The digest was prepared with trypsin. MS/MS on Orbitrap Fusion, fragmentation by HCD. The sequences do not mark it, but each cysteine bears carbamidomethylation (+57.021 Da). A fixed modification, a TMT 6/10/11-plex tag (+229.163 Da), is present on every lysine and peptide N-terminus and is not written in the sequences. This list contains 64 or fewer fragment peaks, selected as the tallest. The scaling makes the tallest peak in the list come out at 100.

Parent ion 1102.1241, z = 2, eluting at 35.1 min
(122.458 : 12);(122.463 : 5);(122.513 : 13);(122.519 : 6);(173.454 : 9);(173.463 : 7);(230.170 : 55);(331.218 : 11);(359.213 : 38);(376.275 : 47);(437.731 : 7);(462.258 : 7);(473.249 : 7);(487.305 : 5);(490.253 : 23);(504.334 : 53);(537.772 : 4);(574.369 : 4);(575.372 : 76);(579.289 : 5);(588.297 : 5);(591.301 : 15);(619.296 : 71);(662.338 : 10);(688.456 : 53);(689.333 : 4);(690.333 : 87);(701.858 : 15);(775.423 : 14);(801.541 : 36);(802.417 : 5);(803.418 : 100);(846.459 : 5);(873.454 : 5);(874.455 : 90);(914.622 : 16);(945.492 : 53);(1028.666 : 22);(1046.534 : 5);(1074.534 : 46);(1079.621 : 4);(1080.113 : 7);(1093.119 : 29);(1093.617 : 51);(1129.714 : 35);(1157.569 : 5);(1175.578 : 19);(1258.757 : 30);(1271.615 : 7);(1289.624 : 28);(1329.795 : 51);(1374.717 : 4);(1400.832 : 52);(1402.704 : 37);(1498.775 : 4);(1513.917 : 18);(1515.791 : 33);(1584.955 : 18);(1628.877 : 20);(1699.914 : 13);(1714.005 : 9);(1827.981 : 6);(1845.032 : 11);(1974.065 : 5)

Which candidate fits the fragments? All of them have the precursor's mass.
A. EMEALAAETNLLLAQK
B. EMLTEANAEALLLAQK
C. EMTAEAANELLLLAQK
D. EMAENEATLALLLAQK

A, peptide EMEALAAETNLLLAQK.

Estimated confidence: firm, 99%
Identified fragments:
- 376.275: y1
- 504.334: y2
- 575.372: y3
- 688.456: y4
- 801.541: y5
- 914.622: y6
- 1028.666: y7
- 1129.714: y8
- 1258.757: y9
- 1329.795: y10
- 1400.832: y11
- 1513.917: y12
- 1584.955: y13
- 1714.005: y14
- 1845.032: y15
- 359.213: b1
- 490.253: b2
- 619.296: b3
- 690.333: b4
- 803.418: b5
- 874.455: b6
- 945.492: b7
- 1074.534: b8
- 1175.578: b9
- 1289.624: b10
- 1402.704: b11
- 1515.791: b12
- 1628.877: b13
- 1699.914: b14
- 1827.981: b15
- 487.305: y2-NH3
- 1157.569: b9-H2O
- 1271.615: b10-H2O
- 1498.775: b12-NH3
- 331.218: a1
- 462.258: a2
- 591.301: a3
- 662.338: a4
- 775.423: a5
- 846.459: a6
- 1046.534: a8
- 1374.717: a11
- 1093.119: prec-H2O++
- 1093.617: prec-NH3++
- 230.170: intact tag